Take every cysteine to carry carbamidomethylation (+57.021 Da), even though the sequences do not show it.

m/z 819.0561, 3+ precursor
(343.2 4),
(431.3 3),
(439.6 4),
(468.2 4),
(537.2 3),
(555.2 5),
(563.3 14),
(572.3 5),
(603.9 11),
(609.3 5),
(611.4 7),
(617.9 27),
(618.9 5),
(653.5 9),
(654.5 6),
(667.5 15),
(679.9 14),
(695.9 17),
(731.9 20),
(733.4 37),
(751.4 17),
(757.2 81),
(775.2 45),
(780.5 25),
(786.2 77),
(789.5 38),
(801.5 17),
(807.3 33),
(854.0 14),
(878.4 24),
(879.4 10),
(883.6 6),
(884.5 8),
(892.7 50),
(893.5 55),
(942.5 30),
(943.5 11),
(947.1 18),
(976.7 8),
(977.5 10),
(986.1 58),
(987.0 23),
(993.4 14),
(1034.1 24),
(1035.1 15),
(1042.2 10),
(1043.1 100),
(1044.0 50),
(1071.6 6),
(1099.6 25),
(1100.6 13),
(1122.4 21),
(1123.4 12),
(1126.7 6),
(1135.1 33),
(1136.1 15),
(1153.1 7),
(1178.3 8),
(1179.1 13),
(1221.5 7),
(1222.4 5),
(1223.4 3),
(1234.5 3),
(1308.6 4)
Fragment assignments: 563.3 (y4); 878.4 (y7 +EGE); 993.4 (y8 +D); 1122.4 (y9 +E); 1221.5 (y10 +V); 611.4 (y10++); 679.9 (y11++ +H); 892.7 (y14++ +HCE); 942.5 (y15++ +V); 986.1 (y16++ +S); 1043.1 (y17++ +N); 695.9 (y17+++); 1099.6 (y18++ +L); 733.4 (y18+++); 1135.1 (y19++ +A); 757.2 (y19+++); 786.2 (y20+++ +S); 572.3 (b6); 1234.5 (b11); 617.9 (b11++); 667.5 (b12++ +V); 731.9 (b13++ +E); 789.5 (b14++ +D); 854.0 (b15++ +E); 947.1 (b17++ +GE); 1071.6 (b19++ +SR(+6)); 1153.1 (b20++ +Y); 1034.1 (y17-H2O++); 468.2 (b5-NH3); 555.2 (b6-NH3); 653.5 (b7-H2O); 343.2 (a4); 879.4 (y7 13C); 1123.4 (y9 13C); 1222.4 (y10 13C)
Likeliest peptide: VSALNSVHCEHVEDEGESR(+6)YK(+4)
Chance of being right: 99%
Mods: a heavy SILAC label on R19 and a SILAC label on K21; Error: -0.6 ppm; Bonds covered: 16 of 20; Source protein: Acetyl-CoA carboxylase 1 (ACACA, Q13085); Protein's organism: Homo sapiens; Observed mass: 2454.146 Da; Residues whose order the peaks leave open: H8-E10, G16-E17, S18-R19

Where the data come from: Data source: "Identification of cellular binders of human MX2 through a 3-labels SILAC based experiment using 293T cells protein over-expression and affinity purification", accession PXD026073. Sample species: Homo sapiens. Experimental condition: strain: 293T; material: cell lysate; extract: streptavidin affinity purification. Digested with trypsin. Tandem mass spectra were obtained on LTQ Orbitrap Velos. MS2 resolution: low (0.5 m/z tolerance).